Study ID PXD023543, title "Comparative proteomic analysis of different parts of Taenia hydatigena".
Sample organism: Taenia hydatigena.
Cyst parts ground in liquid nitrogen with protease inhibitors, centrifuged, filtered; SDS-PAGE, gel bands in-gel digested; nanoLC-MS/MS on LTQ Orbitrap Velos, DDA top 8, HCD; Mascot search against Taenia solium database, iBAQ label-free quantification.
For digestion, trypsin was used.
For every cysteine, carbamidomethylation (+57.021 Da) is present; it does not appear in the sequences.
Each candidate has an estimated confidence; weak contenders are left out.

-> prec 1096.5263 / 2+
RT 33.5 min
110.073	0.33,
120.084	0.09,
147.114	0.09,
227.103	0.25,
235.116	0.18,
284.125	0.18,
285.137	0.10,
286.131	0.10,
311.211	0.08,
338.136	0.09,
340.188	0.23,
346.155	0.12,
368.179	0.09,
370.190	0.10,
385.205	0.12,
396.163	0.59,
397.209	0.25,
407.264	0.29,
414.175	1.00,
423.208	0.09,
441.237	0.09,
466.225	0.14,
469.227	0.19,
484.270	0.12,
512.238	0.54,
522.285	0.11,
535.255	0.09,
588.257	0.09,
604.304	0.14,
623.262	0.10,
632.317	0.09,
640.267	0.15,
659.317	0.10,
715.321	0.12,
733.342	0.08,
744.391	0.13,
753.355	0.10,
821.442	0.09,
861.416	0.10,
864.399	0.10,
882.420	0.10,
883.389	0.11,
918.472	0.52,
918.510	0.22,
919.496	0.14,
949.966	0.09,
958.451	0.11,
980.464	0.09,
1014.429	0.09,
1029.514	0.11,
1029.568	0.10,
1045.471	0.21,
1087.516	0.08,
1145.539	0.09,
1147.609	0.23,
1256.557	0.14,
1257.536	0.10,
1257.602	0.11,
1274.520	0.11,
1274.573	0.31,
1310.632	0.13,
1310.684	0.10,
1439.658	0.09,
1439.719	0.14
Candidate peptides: {"EFHPELEYTQPGELDFLK": "secure, 99%"}
Monoisotopic mass: 2191.0474 Da
Error: -4.2 ppm
Explained intensity: 60%
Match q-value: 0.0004
Residues whose order the peaks leave open: E1-H3, P4-E5, T9-Q10, G12-L14, F16-L17
Fragment ions: 147.114 y1, 407.264 y3, 522.285 y4, 821.442 y7, 918.510 y8, 1147.609 y10, 1310.684 y11, 1439.719 y12, 414.175 b3, 640.267 b5, 753.355 b6, 1045.471 b8, 1274.573 b10, 1029.514 y9-NH3, 949.966 y16-NH3(2+), 396.163 b3-H2O, 864.399 b7-H2O, 1256.557 b10-H2O, 1257.536 b10-NH3, 1087.516 parent-H2O(2+), 227.103 internal PE, 284.125 internal PGE, 285.137 internal FH, 340.188 internal PEL, 397.209 internal PGEL, 512.238 internal PGELD, 733.342 internal PELEYT, 110.073 imm. H, 120.084 imm. F